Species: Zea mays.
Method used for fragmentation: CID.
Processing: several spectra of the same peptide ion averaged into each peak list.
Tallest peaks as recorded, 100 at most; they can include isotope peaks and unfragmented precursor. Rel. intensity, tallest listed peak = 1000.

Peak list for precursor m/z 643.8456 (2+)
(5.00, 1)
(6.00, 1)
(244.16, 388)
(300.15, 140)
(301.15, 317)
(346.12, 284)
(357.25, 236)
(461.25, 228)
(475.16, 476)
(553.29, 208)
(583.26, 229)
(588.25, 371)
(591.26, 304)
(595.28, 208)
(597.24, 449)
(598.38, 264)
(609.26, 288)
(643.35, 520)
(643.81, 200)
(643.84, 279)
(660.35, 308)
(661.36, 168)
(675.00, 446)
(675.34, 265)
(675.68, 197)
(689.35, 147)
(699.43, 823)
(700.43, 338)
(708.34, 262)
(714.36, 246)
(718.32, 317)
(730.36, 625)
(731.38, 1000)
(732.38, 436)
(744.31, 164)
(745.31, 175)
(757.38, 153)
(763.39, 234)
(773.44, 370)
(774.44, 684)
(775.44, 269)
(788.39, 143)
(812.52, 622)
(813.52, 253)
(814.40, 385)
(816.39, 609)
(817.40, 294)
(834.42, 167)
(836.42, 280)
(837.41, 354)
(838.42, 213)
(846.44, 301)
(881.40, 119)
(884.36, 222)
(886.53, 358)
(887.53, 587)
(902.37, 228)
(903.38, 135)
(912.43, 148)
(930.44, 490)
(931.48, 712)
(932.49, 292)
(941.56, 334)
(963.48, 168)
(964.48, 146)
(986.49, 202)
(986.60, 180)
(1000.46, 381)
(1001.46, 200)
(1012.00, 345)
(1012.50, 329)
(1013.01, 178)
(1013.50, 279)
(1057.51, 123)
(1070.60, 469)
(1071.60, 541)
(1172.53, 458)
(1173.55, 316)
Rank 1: SEEELTQLIPK (high)
Modified residues: none
Intensity explained: 26%
Bond coverage: 7 of 10
Stretches of unproven order: S1-E2, Q7-L8, P10-K11
Explained peaks: 244.16 y2, 357.25 y3, 598.38 y5, 699.43 y6, 812.52 y7, 941.56 y8, 1070.60 y9, 346.12 b3, 475.16 b4, 588.25 b5, 930.44 b8, 912.43 b8-H2O, 643.84 parent²⁺, 700.43 y6+i, 813.52 y7+i, 1071.60 y9+i